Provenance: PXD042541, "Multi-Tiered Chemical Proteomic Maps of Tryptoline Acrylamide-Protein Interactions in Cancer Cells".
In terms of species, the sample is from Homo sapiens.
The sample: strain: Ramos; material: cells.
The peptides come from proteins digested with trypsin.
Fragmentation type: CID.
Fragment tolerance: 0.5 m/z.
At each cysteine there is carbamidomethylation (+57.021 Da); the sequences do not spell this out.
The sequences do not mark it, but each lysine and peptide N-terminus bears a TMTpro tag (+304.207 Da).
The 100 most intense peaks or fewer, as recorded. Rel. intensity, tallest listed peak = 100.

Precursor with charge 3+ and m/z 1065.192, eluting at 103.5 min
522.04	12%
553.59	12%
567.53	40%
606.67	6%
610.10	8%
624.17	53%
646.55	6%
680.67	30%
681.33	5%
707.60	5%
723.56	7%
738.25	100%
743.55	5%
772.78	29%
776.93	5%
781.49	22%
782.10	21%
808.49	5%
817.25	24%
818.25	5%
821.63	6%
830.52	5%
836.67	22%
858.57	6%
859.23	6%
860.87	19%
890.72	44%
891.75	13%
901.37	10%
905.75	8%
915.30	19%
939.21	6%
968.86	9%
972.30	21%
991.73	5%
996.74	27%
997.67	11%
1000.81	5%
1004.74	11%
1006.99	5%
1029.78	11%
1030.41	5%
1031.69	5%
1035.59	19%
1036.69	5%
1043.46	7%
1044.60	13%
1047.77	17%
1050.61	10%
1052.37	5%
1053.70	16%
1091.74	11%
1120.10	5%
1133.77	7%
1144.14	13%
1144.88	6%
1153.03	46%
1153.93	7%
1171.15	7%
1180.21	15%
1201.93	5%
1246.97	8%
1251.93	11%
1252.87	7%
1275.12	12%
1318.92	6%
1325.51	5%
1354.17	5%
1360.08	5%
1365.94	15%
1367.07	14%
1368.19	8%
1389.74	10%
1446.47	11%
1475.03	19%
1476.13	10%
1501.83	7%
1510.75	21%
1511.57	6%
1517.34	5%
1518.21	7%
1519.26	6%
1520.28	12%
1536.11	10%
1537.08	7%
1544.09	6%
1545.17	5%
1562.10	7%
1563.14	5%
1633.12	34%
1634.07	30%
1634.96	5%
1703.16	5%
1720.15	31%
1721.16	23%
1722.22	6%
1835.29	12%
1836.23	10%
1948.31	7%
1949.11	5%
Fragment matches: y5+ (646.55); y7+ +PF (890.72); y8+ +N (1004.74); y9+ +S (1091.74); y10+ +C (1251.93); y11+ +N (1365.94); y14+ +PGL (1633.12); y14++ (817.25); y15+ +S (1720.15); y15++ (860.87); b3+ +SLT (606.67); b4+ +T (707.60); b5+ +E (836.67); b6+ +C (996.74); b7+ +H (1133.77); b7++ (567.53); b8+ +L (1246.97); b8++ (624.17); b9+ +L (1360.08); b9++ (680.67); b10+ +D (1475.03); b10++ (738.25); b11+ +S (1562.10); b13++ +PG (858.57); b14++ +L (915.30); b15++ +N (972.30); b16++ +C (1052.37); b18++ +SN (1153.03); b21++ +PFT (1325.51); b11-H2O+ (1544.09); y7+ isotope (891.75); b6+ isotope (997.67); y10+ isotope (1252.87); y11+ isotope (1367.07); b10+ isotope (1476.13); b11-H2O+ isotope (1545.17); b11+ isotope (1563.14); y14+ isotope (1634.07); y15+ isotope (1721.16)
Best hit: SLTTECHLLDSPGLNCSNPFTQLER [high]
Mods: only the fixed ones
Share of listed intensity explained: 58%
Bonds covered: 17 of 24
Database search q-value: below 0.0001
Protein match: Disks large-associated protein 5 (DLGAP5, Q15398)
Observed mass: 3192.554 Da